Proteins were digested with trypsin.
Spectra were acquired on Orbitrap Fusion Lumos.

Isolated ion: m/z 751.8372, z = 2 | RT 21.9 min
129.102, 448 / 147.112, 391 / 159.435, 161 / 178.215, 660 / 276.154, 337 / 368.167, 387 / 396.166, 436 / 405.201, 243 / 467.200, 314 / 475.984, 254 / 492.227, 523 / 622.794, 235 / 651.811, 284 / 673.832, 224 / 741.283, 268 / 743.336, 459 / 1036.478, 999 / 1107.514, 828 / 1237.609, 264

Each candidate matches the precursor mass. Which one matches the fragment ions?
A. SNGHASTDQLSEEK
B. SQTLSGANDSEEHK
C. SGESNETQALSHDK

SNGHASTDQLSEEK, labeled A.

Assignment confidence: confident
Peak annotations:
mz,ion
129.102,y1-H2O
147.112,y1
276.154,y2
368.167,a4
396.166,b4
405.201,y3
467.200,b5
492.227,y4
622.794,y11(2+)
743.336,parent-NH3(2+)
1036.478,y9
1107.514,y10